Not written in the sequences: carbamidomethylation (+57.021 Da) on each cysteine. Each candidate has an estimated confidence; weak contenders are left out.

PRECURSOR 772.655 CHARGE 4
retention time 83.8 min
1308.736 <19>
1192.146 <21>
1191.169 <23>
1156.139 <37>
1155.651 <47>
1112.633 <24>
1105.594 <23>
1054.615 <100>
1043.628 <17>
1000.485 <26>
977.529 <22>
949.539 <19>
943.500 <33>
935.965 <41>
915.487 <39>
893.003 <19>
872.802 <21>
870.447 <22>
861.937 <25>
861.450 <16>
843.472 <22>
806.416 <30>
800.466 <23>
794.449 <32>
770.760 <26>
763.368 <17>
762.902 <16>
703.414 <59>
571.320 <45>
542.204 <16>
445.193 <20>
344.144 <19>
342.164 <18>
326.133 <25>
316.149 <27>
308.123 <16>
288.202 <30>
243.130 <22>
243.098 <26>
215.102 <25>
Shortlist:
1. [Acetyl]-EATESFASDPILYRPVAVALDTKGPEIR, probability 40%
What each peak is: 1054.615 y19^2, 703.414 y19^3, 1155.651 y21^2, 571.320 y5, 915.487 y8, 794.449 y22^3, 288.202 y2, 316.149 a3, 243.098 b2, 770.760 y21^3, 215.102 a2, 326.133 b3-18, 800.466 y7, 1191.169 y22^2, 843.472 y23^3, 344.144 b3, 949.539 y17^2, 893.003 y16^2, 542.204 b5-18

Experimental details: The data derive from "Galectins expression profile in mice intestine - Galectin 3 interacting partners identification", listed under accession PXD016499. Organism: Mus musculus. Jejunum enterocyte lysates (Triton X-100/NP40); lactose-agarose pull-down with on-bead trypsin/LysC digestion, or Gal3-His Ni-NTA pull-down, SDS-PAGE band, in-gel digestion, StageTip desalting; nanoLC-MS/MS on Q Exactive HF-X or Orbitrap Fusion. Sample details: strain: C57BL/6; material: jejunum enterocytes. Enzyme used for proteolysis: trypsin. Fragmentation was carried out by HCD.